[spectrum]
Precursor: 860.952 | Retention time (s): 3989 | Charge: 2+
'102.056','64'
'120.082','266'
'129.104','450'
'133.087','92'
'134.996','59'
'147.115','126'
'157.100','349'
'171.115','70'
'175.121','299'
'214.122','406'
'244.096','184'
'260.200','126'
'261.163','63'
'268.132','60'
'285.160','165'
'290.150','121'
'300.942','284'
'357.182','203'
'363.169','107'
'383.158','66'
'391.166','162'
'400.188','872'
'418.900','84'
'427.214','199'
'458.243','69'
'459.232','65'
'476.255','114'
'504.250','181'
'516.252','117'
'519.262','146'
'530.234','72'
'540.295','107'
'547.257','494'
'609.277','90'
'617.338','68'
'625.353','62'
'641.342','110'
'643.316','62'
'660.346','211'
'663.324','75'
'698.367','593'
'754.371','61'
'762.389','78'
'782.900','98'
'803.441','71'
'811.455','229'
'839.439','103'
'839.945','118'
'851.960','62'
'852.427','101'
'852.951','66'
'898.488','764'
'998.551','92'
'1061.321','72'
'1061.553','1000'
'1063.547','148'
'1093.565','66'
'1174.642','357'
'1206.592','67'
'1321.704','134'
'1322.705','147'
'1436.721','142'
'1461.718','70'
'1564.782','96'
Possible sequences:
#1 (+43.01)-IGADFLYSLGTLHDR, probability 0.90
PTMs: carbamylation on the N-terminus | Explained intensity: 72% | Protein's organism: Brochothrix thermosphacta | Residues whose order the peaks leave open: none
Marked peaks: y9 = 1061.553, b4 = 400.188, y8 = 898.488, y6 = 698.367, b5 = 547.257, a1 = 129.104, b2 = 214.122, y10 = 1174.642, b1 = 157.100, y1 = 175.121, imm. F = 120.082, y7 = 811.455, b6 = 660.346, y3 = 427.214, internal-GAD = 244.096, b3 = 285.160, internal-GADF = 391.166, y11 M+1 = 1322.705, a5 = 519.262, y12 = 1436.721, y11 = 1321.704, y2 = 290.150, y5 = 641.342, y4 = 540.295, p-NH3(2+) = 852.427, y14(2+) = 782.900, y14 = 1564.782, internal-LG = 171.115, internal-FL = 261.163

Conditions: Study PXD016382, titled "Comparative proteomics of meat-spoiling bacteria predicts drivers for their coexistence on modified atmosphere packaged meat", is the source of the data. Proteins were cut into peptides with trypsin. Fragmentation by HCD; spectra measured on Q Exactive HF-X.